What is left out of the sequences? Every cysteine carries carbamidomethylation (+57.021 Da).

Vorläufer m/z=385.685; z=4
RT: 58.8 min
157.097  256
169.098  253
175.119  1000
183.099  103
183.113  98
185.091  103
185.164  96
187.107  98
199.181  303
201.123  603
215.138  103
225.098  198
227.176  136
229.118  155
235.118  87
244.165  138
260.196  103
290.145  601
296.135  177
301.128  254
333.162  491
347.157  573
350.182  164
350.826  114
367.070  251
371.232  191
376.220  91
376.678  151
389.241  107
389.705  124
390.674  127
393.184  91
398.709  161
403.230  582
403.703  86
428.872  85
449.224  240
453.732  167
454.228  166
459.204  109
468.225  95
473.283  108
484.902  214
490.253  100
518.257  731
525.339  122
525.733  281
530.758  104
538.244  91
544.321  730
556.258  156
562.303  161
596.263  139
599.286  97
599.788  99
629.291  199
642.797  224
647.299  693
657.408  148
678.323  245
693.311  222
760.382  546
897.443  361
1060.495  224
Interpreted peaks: [(175.12, "y(1) +R"), (290.15, "y(2) +D"), (403.23, "y(3) +L"), (518.26, "y(4) +D"), (647.30, "y(5) +E"), (760.38, "y(6) +I"), (897.44, "y(7) +H"), (449.22, "y(7)++"), (1060.50, "y(8) +Y"), (530.76, "y(8)++"), (599.29, "y(9)++ +H"), (642.80, "y(10)++ +S"), (428.87, "y(10)+++"), (678.32, "y(11)++ +A"), (484.90, "y(12)+++ +P"), (185.09, "b(2) +SP"), (390.67, "b(7)++"), (629.29, "y(5)-H2O"), (157.10, "a(2)"), (169.10, "PA internal"), (201.12, "DL-CO internal"), (225.10, "SH internal"), (229.12, "DL internal"), (296.14, "ASH internal"), (301.13, "HY internal"), (693.31, "PASHYH internal"), (599.79, "y(9)++ iso1")]
What it could be:
1. SPASHYHIEDLDR: 0.99
PTMs: none
Calculated mass: 1538.7114 Da
Intensity explained: 57%
Bonds covered: 12 of 12
Protein: Dihydroxy-acid dehydratase (ilvD, O67009)
Residues: 306-318
Taxon: Aquifex aeolicus
Neutral mass: 1538.711 Da
Residues the ladder does not order: none

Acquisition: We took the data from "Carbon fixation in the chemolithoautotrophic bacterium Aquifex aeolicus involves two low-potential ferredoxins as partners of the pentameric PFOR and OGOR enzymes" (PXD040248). Taxonomy: Aquifex aeolicus. The sample: strain: VF5; material: cells; medium: SME mineral medium with thiosulfate under H2/CO2; time: late exponential phase; extract: total protein extract (5% SDS), S-Trap digestion. The digest was prepared with trypsin. Peptides were fragmented with HCD and the spectra were recorded on Q Exactive.